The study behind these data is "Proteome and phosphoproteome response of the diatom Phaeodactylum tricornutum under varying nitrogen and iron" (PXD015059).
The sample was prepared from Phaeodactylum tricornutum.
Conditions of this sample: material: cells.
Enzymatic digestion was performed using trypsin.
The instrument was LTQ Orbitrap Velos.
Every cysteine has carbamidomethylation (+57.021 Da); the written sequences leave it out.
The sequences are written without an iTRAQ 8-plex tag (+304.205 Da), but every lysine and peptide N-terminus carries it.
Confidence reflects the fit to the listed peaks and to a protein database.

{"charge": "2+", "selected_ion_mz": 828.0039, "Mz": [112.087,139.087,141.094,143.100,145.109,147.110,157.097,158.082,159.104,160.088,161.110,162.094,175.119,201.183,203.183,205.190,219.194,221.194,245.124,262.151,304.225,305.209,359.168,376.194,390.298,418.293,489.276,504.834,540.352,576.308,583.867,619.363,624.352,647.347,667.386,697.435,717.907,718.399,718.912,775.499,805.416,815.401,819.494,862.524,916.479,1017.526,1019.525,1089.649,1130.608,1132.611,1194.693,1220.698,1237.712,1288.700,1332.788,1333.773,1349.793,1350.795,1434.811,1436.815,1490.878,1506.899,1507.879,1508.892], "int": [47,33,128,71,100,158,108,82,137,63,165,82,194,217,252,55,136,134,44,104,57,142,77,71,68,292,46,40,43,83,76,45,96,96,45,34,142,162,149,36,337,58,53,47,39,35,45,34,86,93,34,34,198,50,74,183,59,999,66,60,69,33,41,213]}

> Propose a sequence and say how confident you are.
#1 LKSAASLNSR 99%

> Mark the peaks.
112.087: Imm-R-NH3, 175.119: y1, 245.124: y2-NH3, 262.151: y2, 359.168: y3-NH3, 376.194: y3, 390.298: a1, 418.293: b1, 489.276: y4, 540.352: b5++, 576.308: y5, 583.867: b6++, 619.363: y9++, 647.347: y6, 697.435: b8++, 805.416: y8, 819.494: precursor-NH3++, 1220.698: y9-NH3, 1237.712: y9

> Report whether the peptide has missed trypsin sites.
n = 1; after K2.

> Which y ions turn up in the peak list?
y1, y2, y3, y4, y5, y6, y8 and y9.